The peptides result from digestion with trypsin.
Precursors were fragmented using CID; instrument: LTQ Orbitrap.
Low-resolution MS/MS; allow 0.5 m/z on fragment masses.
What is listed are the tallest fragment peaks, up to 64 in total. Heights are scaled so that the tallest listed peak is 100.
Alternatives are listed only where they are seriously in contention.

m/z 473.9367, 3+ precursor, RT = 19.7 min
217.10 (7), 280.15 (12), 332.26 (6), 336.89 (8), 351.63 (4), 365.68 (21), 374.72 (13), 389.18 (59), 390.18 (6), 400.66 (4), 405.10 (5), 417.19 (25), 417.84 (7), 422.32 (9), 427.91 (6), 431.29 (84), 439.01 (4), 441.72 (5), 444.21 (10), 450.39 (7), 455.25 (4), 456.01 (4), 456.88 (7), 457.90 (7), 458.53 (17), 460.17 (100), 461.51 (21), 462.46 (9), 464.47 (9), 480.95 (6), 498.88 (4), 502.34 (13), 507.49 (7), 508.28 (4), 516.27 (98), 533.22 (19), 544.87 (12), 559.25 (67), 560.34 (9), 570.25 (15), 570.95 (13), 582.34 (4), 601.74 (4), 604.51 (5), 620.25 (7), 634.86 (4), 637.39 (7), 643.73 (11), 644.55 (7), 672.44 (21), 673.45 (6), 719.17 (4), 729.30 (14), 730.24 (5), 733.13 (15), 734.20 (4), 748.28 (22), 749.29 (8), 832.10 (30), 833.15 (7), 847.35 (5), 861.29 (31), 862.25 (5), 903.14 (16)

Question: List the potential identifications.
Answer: KYLGASQLVAGGGAK [high]

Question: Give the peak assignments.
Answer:
280.15 y7^2+
332.26 y4
336.89 y8^2+
365.68 b7-H2O^2+
374.72 b7^2+
389.18 y5
390.18 y5 isotope
400.66 y9^2+
405.10 b3
422.32 b8-H2O^2+
431.29 b8^2+
444.21 y10^2+ or b4-H2O
460.17 y6
516.27 b10^2+
533.22 b5
544.87 b11^2+
559.25 y7
560.34 y7 isotope
601.74 b13^2+
620.25 b6
672.44 y8
673.45 y8 isotope
748.28 b7
749.29 b7 isotope
861.29 b8
862.25 b8 isotope